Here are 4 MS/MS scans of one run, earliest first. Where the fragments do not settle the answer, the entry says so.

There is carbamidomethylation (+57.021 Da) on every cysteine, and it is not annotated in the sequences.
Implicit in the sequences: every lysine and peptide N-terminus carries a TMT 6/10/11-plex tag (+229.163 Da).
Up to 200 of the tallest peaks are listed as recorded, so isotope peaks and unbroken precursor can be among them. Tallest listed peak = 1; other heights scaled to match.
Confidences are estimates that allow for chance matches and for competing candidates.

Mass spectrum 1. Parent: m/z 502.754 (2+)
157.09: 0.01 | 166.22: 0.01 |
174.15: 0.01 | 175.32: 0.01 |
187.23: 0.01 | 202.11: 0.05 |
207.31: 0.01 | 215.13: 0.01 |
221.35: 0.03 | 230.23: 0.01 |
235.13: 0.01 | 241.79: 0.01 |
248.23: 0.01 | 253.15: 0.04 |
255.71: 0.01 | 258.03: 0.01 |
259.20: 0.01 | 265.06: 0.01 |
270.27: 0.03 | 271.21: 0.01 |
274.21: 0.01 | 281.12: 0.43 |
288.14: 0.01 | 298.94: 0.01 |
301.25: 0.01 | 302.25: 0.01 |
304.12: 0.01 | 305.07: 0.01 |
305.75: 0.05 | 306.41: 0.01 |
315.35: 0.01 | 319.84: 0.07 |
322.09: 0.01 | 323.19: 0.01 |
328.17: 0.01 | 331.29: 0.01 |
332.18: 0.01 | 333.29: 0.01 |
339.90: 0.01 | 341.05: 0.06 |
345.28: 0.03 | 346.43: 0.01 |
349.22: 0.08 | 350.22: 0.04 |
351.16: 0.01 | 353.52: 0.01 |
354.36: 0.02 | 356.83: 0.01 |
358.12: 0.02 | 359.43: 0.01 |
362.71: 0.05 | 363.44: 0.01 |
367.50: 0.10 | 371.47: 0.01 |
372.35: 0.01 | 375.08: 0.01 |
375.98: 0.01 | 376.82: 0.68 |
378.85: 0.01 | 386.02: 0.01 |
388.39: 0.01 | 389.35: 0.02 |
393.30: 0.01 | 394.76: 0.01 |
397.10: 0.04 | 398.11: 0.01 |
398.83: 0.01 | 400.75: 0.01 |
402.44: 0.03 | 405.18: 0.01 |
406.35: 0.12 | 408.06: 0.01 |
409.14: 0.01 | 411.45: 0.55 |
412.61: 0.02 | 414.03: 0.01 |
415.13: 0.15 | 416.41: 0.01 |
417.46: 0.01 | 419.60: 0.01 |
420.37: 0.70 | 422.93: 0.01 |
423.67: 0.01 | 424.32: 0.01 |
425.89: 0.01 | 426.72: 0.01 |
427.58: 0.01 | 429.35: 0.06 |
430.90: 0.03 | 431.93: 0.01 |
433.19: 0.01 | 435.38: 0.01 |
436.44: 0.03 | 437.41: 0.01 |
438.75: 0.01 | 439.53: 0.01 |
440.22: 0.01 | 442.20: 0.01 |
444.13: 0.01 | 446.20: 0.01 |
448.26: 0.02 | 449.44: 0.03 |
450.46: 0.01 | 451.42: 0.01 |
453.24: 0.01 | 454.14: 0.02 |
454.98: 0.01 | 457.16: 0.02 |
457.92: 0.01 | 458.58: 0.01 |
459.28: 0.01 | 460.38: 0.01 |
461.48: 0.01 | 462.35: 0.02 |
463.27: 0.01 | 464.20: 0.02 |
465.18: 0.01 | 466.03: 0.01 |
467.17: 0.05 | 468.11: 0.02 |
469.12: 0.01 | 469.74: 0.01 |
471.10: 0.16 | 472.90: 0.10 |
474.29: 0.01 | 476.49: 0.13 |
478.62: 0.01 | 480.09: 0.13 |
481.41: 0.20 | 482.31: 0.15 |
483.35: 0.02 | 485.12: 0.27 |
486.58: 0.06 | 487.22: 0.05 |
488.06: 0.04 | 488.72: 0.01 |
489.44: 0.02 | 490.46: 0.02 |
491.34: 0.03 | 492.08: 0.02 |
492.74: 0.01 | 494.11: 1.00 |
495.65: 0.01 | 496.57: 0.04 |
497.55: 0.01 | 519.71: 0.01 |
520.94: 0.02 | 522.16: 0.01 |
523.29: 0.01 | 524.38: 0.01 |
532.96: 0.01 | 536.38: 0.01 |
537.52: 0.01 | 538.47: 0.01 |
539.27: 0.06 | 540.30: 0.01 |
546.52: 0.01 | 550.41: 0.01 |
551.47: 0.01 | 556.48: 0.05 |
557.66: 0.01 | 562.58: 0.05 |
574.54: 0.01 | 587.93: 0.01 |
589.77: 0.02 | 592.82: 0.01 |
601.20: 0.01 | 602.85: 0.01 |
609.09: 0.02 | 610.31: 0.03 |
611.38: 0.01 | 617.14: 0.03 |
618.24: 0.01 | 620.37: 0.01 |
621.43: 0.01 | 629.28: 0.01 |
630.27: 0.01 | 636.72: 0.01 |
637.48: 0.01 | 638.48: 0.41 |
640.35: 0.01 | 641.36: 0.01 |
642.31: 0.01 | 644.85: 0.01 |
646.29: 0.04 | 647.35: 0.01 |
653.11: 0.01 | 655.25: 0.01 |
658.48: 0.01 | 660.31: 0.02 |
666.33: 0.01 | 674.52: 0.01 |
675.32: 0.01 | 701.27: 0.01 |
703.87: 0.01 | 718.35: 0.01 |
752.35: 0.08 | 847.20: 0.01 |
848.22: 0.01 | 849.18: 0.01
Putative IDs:
  DHGVNSF	0.98
Bond coverage: 5 of 6 | Measured neutral mass: 1003.493 Da | Residues whose order the peaks leave open: H2-G3
Peaks accounted for:
253.15: y2
345.28: b1
539.27: b3
638.48: b4
752.35: b5
376.82: b5++
420.37: b6++
349.22: y3-H2O
494.11: precursor-H2O++
540.30: b3 M+1

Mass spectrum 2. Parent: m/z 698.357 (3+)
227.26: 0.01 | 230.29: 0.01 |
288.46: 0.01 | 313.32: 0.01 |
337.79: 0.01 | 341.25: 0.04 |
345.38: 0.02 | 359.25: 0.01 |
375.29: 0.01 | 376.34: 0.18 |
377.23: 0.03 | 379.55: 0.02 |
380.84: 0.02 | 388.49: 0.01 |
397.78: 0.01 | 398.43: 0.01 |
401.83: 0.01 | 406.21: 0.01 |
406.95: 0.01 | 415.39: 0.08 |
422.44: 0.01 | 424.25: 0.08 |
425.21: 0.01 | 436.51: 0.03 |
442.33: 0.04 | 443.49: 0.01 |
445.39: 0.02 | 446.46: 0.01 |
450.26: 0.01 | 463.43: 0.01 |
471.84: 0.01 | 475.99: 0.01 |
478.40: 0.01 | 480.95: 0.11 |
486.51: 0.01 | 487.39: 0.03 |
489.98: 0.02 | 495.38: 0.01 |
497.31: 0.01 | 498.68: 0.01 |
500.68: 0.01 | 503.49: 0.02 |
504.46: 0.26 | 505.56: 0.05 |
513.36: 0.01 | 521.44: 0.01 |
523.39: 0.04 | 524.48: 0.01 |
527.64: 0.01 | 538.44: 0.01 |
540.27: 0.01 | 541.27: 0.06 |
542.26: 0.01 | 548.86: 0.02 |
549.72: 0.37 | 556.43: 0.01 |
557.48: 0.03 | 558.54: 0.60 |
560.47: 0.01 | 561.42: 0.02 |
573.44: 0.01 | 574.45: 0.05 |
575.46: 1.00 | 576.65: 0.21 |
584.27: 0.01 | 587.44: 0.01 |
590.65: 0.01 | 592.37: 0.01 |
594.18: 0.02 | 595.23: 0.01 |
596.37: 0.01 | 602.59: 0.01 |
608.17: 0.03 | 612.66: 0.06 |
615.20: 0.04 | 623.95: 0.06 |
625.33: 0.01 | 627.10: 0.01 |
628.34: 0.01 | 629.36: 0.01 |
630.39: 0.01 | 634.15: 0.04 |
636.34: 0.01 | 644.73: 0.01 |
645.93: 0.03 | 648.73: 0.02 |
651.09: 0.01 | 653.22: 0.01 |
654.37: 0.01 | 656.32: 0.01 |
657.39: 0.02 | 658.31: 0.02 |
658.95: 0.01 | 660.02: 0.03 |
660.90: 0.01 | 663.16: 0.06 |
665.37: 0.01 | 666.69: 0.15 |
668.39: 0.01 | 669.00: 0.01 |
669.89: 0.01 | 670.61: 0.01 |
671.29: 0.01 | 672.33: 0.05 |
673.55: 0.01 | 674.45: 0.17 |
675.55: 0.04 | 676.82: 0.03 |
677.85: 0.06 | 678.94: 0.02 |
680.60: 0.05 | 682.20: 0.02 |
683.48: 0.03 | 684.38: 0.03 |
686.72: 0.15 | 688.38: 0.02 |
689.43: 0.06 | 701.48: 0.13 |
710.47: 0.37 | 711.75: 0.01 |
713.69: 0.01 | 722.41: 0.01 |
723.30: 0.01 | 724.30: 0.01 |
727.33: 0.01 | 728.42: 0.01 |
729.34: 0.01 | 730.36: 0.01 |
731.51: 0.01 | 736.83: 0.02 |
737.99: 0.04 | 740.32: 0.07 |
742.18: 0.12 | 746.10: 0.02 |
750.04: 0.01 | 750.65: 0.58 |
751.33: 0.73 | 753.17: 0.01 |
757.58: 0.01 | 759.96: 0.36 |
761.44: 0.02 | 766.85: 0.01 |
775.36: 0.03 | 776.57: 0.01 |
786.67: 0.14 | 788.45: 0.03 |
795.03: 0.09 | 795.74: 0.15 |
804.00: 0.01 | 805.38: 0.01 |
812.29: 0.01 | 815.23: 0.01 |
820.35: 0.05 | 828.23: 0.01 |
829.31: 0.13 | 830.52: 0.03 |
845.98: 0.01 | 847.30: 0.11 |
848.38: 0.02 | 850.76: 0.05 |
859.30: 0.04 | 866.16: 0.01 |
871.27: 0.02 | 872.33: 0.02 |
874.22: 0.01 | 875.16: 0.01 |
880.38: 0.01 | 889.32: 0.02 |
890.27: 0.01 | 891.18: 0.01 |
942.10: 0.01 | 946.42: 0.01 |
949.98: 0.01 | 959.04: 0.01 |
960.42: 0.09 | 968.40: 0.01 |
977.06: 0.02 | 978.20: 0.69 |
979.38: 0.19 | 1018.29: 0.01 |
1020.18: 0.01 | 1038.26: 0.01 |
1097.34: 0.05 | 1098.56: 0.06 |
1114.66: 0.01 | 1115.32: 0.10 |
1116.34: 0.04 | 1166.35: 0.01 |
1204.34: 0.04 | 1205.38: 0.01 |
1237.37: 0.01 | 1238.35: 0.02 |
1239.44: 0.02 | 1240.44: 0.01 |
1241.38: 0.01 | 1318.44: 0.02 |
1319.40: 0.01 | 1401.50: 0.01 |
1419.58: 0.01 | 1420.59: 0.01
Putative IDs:
  N[Deamidated]TDQASMPENTVAQK	0.85
  NTDQ[Deamidated]ASMPENTVAQK	0.05
Localization is not certain.
Bond coverage: 9 of 14 | Measured neutral mass: 2092.049 Da | Residues whose order the peaks leave open: N1-D3, A5-S6, P8-N10
Peaks accounted for for the leading candidate:
376.34: y1
504.46: y2
575.46: y3
674.45: y4
775.36: y5
558.54: y8++
623.95: y9++
561.42: b3
689.43: b4
847.30: b6
978.20: b7
1318.44: b10
710.47: b11++
759.96: b12++
795.74: b13++
672.33: b4-NH3
742.18: b5-H2O
829.31: b6-H2O
960.42: b7-H2O
480.95: b7-H2O++
701.48: b11-H2O++
750.65: b12-H2O++
786.67: b13-H2O++
377.23: y1 M+1
505.56: y2 M+1
576.65: y3 M+1
675.55: y4 M+1
848.38: b6 M+1
979.38: b7 M+1
1319.40: b10 M+1

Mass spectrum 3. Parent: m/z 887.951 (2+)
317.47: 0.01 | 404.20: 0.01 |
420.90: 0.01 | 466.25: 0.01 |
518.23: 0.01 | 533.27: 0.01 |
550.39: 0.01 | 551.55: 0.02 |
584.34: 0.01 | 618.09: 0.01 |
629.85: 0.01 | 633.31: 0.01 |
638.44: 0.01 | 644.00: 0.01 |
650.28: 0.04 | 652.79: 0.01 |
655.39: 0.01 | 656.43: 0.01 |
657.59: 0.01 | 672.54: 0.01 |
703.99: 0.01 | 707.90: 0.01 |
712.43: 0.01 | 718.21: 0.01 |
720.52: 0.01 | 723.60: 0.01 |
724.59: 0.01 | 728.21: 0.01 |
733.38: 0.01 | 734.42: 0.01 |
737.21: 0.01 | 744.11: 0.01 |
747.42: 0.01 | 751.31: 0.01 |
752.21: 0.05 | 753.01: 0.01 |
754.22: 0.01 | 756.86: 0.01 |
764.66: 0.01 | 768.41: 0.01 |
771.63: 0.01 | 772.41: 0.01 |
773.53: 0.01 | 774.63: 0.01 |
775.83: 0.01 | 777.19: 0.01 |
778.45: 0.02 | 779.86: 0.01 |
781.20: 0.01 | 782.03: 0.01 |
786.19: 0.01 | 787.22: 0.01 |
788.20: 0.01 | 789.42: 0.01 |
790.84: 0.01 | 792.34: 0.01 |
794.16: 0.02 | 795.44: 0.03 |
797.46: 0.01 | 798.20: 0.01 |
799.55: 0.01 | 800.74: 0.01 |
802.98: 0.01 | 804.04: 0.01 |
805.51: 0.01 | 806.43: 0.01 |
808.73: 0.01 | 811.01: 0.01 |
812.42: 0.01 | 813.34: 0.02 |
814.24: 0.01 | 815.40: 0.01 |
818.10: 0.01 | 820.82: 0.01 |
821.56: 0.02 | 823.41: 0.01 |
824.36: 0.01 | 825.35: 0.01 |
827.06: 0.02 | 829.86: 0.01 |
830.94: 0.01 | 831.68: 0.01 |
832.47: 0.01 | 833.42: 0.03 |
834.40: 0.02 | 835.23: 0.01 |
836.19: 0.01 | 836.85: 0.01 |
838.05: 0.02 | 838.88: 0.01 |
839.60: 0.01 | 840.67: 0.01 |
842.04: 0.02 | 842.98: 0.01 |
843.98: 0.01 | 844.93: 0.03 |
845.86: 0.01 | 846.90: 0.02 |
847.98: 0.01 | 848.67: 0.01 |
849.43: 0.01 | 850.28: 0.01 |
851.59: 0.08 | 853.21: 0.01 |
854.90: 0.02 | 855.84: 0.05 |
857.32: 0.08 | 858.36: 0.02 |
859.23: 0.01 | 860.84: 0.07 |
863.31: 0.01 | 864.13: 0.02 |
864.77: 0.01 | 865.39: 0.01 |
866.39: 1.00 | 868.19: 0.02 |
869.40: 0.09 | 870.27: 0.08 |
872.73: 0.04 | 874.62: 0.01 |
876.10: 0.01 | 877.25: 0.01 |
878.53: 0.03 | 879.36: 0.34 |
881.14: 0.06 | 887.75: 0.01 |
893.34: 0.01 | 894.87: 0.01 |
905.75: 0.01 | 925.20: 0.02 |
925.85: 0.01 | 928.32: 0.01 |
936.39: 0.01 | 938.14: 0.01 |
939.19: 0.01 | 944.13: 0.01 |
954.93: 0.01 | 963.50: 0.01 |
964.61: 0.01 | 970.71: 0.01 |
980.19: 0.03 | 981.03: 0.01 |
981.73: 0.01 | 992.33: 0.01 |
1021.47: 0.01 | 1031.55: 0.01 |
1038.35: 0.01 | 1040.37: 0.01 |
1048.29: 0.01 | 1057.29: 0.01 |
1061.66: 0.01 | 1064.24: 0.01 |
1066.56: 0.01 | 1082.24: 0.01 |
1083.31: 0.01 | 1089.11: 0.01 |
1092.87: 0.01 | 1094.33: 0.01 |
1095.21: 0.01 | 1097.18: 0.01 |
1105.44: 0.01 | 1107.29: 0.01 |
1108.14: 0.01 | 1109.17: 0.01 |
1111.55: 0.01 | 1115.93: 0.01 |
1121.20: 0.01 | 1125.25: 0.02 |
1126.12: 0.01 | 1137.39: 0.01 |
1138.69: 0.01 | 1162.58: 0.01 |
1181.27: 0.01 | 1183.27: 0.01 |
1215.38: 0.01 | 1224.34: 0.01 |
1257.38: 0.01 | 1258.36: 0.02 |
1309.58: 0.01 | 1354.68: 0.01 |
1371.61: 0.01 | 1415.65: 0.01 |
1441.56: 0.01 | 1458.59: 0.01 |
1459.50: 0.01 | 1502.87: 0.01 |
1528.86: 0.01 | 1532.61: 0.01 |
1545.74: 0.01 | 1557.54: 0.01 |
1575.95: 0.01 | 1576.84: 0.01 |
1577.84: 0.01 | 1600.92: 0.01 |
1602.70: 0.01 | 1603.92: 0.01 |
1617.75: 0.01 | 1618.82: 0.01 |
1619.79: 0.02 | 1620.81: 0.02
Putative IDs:
  SSFSR[Deamidated]VSGSPSSGFR	0.80
  something else	0.20
Measured neutral mass: 1773.887 Da
Peaks accounted for:
650.28: y6
794.16: y8
881.14: y9
980.19: y10
795.44: b5
866.39: a6
981.03: y10 M+1

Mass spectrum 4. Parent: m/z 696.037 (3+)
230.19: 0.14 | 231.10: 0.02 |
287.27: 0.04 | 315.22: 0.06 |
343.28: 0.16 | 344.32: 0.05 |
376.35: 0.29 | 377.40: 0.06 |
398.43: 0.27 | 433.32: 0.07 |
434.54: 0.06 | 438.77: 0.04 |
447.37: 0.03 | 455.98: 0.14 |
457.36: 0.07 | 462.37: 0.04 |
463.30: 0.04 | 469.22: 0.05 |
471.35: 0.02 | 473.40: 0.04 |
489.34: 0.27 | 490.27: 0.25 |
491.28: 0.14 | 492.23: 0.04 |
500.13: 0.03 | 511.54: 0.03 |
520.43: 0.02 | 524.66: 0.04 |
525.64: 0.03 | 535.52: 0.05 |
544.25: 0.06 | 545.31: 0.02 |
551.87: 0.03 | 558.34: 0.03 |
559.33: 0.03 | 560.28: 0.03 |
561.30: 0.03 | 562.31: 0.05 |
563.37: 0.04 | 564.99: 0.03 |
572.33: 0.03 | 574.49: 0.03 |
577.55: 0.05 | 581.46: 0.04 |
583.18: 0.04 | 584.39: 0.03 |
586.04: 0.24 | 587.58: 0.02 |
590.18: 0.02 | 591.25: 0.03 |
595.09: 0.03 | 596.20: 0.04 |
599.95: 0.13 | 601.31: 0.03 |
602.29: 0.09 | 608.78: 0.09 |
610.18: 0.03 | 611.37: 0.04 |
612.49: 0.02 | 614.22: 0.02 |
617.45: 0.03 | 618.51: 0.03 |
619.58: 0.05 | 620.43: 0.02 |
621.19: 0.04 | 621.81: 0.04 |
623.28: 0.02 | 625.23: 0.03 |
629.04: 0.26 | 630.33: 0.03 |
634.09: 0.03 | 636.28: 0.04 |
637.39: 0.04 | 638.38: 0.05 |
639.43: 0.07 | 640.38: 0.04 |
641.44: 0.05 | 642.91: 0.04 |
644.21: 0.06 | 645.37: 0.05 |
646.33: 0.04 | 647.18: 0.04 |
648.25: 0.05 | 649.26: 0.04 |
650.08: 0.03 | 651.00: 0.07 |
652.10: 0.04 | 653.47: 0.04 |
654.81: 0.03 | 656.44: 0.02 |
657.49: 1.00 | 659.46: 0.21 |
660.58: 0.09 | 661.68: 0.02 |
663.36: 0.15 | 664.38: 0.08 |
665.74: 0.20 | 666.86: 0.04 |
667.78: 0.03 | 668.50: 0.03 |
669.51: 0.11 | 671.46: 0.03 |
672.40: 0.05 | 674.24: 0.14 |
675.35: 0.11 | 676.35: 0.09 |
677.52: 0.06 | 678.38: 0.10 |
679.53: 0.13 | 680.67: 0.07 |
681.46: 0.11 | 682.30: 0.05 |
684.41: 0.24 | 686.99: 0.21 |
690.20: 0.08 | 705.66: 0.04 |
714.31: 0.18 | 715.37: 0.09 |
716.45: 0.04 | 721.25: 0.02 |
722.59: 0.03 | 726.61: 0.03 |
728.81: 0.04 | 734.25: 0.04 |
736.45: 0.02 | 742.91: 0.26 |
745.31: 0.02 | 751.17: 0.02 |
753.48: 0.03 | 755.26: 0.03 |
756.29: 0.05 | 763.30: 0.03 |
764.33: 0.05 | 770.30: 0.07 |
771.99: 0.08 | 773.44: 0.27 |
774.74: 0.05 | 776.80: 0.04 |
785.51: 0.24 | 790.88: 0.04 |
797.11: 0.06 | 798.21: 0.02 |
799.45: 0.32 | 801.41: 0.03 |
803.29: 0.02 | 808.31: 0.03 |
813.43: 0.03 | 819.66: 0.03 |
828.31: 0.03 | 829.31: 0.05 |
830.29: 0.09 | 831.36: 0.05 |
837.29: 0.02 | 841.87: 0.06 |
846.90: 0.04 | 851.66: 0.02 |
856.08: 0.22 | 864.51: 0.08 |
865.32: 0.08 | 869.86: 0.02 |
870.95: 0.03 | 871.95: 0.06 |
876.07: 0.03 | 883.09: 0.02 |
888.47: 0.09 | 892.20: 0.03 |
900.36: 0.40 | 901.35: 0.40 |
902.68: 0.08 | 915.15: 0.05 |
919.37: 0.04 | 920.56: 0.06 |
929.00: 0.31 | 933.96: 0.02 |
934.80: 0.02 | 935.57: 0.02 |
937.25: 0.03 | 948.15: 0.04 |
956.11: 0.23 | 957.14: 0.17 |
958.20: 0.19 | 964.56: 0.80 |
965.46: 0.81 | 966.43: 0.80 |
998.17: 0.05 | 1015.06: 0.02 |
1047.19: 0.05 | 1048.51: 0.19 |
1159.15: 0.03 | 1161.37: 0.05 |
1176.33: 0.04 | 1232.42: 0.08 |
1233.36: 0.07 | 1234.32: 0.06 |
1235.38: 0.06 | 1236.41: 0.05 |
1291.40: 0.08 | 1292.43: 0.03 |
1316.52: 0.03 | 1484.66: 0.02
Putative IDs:
  GPCIIYNEDNGIIK + a sodium ion in place of a proton (+21.982 Da) (site open)	0.90
Measured neutral mass: 2085.089 Da
Peaks accounted for:
376.35: y1
489.34: y2
602.29: y3
659.46: y4
773.44: y5
888.47: y6
771.99: y11++
900.36: y13++
287.27: b1
544.25: b3
599.95: b8++
714.31: b10++
1484.66: b11
742.91: b11++
799.45: b12++
856.08: b13++
657.49: b9++ or b4
690.20: precursor-H2O+++
377.40: y1 M+1
545.31: b3 M+1
660.58: y4 M+1

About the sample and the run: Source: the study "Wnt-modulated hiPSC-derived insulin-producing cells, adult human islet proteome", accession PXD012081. Sample source (organism): Homo sapiens. Recorded for this sample: run type: fraction series; material: hiPSC-derived pancreatic endocrine cells and adult pancreatic islets (mixed in TMT pool); extract: basic pH reversed-phase peptide fraction. The proteins underwent trypsin digestion. Measured on Orbitrap Fusion (CID). Fragment masses are of low resolution, good to about 0.5 m/z.